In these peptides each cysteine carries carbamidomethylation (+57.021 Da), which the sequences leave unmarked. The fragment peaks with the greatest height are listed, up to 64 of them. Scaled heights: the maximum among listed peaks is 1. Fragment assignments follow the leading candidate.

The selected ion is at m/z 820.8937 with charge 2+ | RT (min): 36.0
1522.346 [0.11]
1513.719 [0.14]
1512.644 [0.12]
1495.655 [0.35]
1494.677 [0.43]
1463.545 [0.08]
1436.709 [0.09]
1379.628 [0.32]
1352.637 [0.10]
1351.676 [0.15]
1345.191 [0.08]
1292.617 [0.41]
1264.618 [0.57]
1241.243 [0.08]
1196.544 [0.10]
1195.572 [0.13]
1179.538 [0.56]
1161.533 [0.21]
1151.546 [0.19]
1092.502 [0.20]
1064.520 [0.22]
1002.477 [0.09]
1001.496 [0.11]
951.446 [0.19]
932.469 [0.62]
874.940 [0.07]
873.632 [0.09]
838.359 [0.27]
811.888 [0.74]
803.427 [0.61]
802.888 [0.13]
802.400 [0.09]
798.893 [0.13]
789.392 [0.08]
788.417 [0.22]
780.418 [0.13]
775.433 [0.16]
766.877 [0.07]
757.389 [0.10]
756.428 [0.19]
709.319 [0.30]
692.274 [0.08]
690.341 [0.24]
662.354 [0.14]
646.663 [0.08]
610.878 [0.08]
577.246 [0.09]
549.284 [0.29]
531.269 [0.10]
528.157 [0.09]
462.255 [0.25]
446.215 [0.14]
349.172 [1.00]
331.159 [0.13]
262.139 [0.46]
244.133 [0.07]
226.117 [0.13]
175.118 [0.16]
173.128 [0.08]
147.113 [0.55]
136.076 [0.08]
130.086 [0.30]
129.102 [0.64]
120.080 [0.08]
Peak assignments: y1-H2O 129.10 | y1-NH3 130.09 | y1 147.11 | y2-H2O 244.13 | y2 262.14 | y3-H2O 331.16 | y3 349.17 | b4 446.22 | y4 462.26 | y5 549.28 | b6 690.34 | y6 709.32 | a7 775.43 | b7 803.43 | precursor-H2O²⁺ 811.89 | y7 838.36 | b8 932.47 | y8 951.45 | y9 1064.52 | b9 1092.50 | b10-H2O 1161.53 | b10 1179.54 | y10 1195.57 | a11 1264.62 | b11 1292.62 | y11 1351.68 | b13 1494.68
Putative peptide: GMTRMLLECSLSDK, very high
Mods: only the fixed ones; Molecular formula: C66H117N19O23S3; Precursor error: -0.2 ppm; Neutral mass: 1639.773 Da

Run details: Experimental condition: run type: standard. Precursor fragmentation: HCD. Material: synthetic peptides.